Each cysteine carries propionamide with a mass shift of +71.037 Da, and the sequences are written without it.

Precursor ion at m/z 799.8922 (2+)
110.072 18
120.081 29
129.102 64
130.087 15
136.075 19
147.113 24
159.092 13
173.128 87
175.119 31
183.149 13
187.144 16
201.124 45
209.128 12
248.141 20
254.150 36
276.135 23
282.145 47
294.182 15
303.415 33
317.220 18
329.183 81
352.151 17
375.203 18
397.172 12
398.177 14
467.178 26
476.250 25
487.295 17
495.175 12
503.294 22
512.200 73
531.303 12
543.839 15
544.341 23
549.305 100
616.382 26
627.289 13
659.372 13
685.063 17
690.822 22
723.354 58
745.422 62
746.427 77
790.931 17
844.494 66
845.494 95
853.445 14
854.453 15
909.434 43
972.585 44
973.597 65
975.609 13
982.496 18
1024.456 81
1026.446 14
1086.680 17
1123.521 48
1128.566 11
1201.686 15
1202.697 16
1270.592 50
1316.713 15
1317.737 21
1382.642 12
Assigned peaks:
147.113: y1
294.182: y2
549.305: y5
723.354: y6
909.434: y7
1024.456: y8
1123.521: y9
1270.592: y10
201.124: b2
329.183: b3
476.250: b4
129.102: y1-H2O
130.087: y1-NH3
627.289: y10-NH3^2+
690.822: y11-H2O^2+
173.128: a2
375.203: int(QFV)
120.081: immonium F
159.092: immonium W
Interpretation: SIQFVDWCPTGFK [99%]
Modifications: only the fixed ones | Chemical formula: C75H107N17O20S | Theoretical neutral mass: 1597.7599 Da | Share of listed intensity explained: 41% | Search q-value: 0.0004 | Residues the ladder does not order: S1-I2, P9-G11

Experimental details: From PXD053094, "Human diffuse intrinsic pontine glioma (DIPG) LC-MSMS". The biological source of the sample is Homo sapiens. Conditions of this sample: material: anti-Flag immunoprecipitate from whole-cell lysate; extract: Flag affinity pull-down, SDS-PAGE gel bands. The peptides come from proteins digested with trypsin. MS instrument: Q Exactive HF | fragmentation: HCD.